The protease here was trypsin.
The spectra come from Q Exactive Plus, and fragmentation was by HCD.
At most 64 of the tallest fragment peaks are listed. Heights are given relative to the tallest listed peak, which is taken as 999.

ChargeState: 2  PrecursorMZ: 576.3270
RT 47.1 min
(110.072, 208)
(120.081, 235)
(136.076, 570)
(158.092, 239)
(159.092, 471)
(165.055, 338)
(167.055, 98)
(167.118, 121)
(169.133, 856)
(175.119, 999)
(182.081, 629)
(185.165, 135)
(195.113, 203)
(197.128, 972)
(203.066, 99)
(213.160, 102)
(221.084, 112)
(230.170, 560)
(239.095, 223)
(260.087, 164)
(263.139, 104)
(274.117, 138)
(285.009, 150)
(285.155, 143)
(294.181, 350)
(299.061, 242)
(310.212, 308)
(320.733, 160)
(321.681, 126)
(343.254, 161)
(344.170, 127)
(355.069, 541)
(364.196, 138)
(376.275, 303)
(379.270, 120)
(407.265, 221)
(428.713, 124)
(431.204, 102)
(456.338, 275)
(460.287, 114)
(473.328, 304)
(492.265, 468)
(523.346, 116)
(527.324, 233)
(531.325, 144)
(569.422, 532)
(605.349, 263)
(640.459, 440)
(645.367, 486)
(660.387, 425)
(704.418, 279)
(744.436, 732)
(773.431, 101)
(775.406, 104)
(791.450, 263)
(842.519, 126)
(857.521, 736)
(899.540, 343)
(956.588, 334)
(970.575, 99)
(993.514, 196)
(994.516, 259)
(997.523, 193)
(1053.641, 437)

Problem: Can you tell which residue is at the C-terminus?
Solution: Arginine (R)

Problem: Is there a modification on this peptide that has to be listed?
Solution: Yes. Modification(s): a TMT 6/10/11-plex tag on the N-terminus.

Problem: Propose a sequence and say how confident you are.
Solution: [TMT6plex]-FDLVSWR - 0.99

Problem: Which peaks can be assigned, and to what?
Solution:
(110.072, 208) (unknown)
(120.081, 235) (imm(F))
(136.076, 570) (unknown)
(158.092, 239) (y1-NH3)
(159.092, 471) (imm(W))
(165.055, 338) (unknown)
(167.055, 98) (unknown)
(167.118, 121) (unknown)
(169.133, 856) (unknown)
(175.119, 999) (y1)
(182.081, 629) (unknown)
(185.165, 135) (unknown)
(195.113, 203) (unknown)
(197.128, 972) (unknown)
(203.066, 99) (unknown)
(213.160, 102) (unknown)
(221.084, 112) (unknown)
(230.170, 560) (whole tag)
(239.095, 223) (unknown)
(260.087, 164) (unknown)
(263.139, 104) (unknown)
(274.117, 138) (unknown)
(285.009, 150) (unknown)
(285.155, 143) (unknown)
(294.181, 350) (unknown)
(299.061, 242) (unknown)
(310.212, 308) (unknown)
(320.733, 160) (unknown)
(321.681, 126) (unknown)
(343.254, 161) (unknown)
(344.170, 127) (y2-NH3)
(355.069, 541) (unknown)
(364.196, 138) (unknown)
(376.275, 303) (unknown)
(379.270, 120) (unknown)
(407.265, 221) (unknown)
(428.713, 124) (unknown)
(431.204, 102) (y3-NH3)
(456.338, 275) (unknown)
(460.287, 114) (unknown)
(473.328, 304) (unknown)
(492.265, 468) (b2)
(523.346, 116) (unknown)
(527.324, 233) (unknown)
(531.325, 144) (unknown)
(569.422, 532) (unknown)
(605.349, 263) (b3)
(640.459, 440) (unknown)
(645.367, 486) (unknown)
(660.387, 425) (y5)
(704.418, 279) (b4)
(744.436, 732) (unknown)
(773.431, 101) (unknown)
(775.406, 104) (y6)
(791.450, 263) (b5)
(842.519, 126) (unknown)
(857.521, 736) (unknown)
(899.540, 343) (unknown)
(956.588, 334) (unknown)
(970.575, 99) (unknown)
(993.514, 196) (unknown)
(994.516, 259) (unknown)
(997.523, 193) (unknown)
(1053.641, 437) (unknown)

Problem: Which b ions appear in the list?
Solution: b2, b3, b4 and b5.